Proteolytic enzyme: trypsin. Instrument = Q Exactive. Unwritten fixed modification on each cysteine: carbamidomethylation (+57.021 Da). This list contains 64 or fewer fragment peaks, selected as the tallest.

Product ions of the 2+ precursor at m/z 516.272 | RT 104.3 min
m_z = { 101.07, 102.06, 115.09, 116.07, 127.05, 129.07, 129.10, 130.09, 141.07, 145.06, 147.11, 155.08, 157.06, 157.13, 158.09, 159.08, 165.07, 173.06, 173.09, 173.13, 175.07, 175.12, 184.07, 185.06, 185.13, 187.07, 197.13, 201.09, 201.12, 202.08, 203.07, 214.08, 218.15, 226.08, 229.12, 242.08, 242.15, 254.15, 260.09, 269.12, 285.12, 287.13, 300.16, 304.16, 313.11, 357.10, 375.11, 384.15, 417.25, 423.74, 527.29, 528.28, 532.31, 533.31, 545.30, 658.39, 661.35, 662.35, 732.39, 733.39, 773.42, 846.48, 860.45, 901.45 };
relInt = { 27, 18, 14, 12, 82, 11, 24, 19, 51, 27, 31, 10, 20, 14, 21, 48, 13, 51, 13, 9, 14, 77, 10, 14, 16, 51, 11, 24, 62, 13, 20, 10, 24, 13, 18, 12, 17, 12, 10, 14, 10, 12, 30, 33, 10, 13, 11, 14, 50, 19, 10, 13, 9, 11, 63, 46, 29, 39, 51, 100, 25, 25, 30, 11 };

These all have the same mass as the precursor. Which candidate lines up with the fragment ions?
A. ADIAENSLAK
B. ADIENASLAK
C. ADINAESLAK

The answer is A. Tally of matched b and y ions: 7 for A, 5 for B and 5 for C.

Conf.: 99%
Interpreted peaks: 201.12 y2-NH3, 732.39 y7, 187.07 b2, 159.08 a2, 147.11 y1, 300.16 b3, 661.35 y6, 129.10 y1-H2O, 218.15 y2, 130.09 y1-NH3, 102.06 imm. E, 532.31 y5